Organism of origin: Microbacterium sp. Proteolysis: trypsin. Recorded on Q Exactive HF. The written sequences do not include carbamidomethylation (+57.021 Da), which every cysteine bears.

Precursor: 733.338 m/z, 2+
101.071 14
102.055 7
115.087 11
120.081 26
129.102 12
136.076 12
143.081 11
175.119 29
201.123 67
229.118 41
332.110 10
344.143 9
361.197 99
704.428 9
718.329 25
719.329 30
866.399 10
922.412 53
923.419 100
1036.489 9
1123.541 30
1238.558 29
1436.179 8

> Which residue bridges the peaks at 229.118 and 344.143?
The step is 115.025; aspartate (D) has residue mass 115.027 and matches it.

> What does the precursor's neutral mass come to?
1464.661 Da = 2 × (m/z − 1.00728).

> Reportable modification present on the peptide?
No, none.

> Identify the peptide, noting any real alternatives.
VEDSLGFANGDWR (0.99)

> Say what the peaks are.
361.197 (y2), 201.123 (a2), 922.412 (y8), 229.118 (b2), 175.119 (y1), 120.081 (Imm-F), 718.329 (y6), 332.110 (internal EDS), 344.143 (b3), 102.055 (Imm-E)

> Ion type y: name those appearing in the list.
y1, y2, y6 and y8.